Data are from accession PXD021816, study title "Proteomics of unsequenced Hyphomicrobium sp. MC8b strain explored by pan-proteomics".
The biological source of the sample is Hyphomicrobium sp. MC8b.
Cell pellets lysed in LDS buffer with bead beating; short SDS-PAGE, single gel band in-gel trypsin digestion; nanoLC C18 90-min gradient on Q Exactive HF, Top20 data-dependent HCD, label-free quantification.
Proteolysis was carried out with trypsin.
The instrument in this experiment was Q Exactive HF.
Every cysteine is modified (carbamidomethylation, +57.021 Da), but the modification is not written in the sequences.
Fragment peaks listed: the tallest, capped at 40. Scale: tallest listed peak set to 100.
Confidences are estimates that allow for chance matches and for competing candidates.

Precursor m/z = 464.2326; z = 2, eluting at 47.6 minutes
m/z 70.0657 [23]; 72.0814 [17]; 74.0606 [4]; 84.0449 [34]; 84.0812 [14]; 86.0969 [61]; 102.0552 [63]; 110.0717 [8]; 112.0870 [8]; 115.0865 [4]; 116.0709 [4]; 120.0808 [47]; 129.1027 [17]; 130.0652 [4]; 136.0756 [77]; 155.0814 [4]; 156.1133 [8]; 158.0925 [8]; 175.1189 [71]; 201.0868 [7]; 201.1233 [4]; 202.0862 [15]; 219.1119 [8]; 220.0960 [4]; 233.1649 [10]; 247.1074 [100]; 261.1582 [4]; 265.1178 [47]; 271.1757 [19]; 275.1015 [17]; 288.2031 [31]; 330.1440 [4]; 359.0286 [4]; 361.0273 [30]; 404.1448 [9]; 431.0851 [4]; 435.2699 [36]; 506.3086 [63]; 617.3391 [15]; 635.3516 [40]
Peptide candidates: {"EYEAFLR": "99%"}
Modified residues: none
Cleavages seen: 5 of 6
Peaks accounted for:
- 84.0449: imm E-H2O
- 86.0969: imm L/I
- 102.0552: a1
- 112.0870: imm R-NH3
- 120.0808: imm F
- 136.0756: imm Y
- 158.0925: y1-NH3
- 175.1189: y1
- 201.0868: int. EA
- 219.1119: int. AF
- 233.1649: int. FL-CO
- 261.1582: int. FL
- 265.1178: a2
- 271.1757: y2-NH3
- 275.1015: b2-H2O
- 288.2031: y2
- 404.1448: b3-H2O
- 435.2699: y3
- 506.3086: y4
- 617.3391: y5-H2O
- 635.3516: y5